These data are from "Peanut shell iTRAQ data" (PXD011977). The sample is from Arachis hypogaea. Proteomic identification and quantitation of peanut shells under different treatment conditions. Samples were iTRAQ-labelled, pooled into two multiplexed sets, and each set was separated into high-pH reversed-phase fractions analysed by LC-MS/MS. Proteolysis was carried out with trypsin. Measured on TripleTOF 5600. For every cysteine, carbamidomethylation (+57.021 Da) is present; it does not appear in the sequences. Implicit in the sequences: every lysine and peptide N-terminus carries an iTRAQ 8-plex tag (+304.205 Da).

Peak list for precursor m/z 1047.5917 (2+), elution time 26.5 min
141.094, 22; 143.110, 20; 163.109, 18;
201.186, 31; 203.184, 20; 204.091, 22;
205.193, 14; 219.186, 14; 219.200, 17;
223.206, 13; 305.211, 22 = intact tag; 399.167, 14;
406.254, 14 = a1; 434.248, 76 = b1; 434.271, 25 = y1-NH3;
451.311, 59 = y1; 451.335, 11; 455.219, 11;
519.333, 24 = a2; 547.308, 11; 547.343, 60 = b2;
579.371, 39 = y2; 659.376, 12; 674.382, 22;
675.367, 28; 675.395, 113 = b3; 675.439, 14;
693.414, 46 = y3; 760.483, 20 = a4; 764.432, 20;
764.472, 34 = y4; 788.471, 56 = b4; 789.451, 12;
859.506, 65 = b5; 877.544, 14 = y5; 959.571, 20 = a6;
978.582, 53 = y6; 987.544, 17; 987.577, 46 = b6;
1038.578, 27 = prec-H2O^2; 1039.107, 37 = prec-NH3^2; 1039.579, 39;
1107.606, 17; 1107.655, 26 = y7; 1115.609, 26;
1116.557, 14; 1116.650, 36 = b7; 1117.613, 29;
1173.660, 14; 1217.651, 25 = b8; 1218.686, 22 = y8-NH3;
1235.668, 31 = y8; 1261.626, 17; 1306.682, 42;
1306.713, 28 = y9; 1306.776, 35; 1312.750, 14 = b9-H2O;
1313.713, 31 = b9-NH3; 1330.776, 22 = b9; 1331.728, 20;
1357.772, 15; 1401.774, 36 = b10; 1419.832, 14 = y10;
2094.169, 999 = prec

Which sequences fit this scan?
{"ELQLAQETIANQK": "near certain, 99%"}